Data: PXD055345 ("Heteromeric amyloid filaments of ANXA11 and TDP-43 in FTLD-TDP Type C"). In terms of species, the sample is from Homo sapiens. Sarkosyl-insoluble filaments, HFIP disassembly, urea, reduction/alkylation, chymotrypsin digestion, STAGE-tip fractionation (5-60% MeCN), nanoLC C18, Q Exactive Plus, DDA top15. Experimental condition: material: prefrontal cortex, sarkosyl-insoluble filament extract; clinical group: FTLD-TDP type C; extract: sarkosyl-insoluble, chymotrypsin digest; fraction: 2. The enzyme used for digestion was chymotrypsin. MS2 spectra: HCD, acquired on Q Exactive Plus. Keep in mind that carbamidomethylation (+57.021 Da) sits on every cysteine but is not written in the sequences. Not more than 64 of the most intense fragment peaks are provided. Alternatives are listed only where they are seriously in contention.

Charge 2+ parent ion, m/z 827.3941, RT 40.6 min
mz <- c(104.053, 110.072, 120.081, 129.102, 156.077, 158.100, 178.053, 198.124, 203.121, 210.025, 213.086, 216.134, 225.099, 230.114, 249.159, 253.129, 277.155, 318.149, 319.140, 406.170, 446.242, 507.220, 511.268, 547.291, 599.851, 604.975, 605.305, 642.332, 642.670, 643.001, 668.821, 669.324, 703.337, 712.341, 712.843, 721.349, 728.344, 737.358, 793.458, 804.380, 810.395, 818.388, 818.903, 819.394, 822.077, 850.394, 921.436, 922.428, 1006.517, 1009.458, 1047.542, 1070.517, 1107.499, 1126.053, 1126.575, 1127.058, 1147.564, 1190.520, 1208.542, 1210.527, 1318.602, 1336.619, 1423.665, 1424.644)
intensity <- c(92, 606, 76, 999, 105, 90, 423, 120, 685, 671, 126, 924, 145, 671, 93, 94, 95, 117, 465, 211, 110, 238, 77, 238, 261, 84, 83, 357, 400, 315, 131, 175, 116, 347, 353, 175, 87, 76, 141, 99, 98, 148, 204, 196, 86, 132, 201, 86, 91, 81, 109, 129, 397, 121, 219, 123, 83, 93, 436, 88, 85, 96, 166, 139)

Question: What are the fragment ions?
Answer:
| m/z | ion |
|---|---|
| 319.140 | y2 +HY |
| 406.170 | y3 +S |
| 507.220 | y4 +T |
| 721.349 | y6 +TI |
| 850.394 | y7 +E |
| 921.436 | y8 +A |
| 1107.499 | y10 +GE |
| 1208.542 | y11 +T |
| 668.821 | y12++ +K |
| 1423.665 | y13 +S |
| 712.341 | y13++ |
| 318.149 | b3 +MVS |
| 446.242 | b4 +K |
| 547.291 | b5 +T |
| 1147.564 | b11 |
| 703.337 | y6-H2O |
| 1190.520 | y11-H2O |
| 728.344 | b14-NH3++ |
| 203.121 | a2 |
| 818.388 | precursor-H2O++ |
| 104.053 | M immonium |
| 110.072 | H immonium |
| 669.324 | y12++ isotope |
| 712.843 | y13++ isotope |

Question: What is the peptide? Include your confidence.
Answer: MVSKTGEAETITSHY
ID confidence: 99%
Alternatives: none

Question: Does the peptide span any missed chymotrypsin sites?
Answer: No site was missed.

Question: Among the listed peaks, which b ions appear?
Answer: b3, b4, b5 and b11.

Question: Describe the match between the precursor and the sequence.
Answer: Error in ppm: +1.2 (calculated m/z 827.3931).

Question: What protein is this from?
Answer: ER lumen protein-retaining receptor 1 (KDELR1, P24390), residues 137 to 151.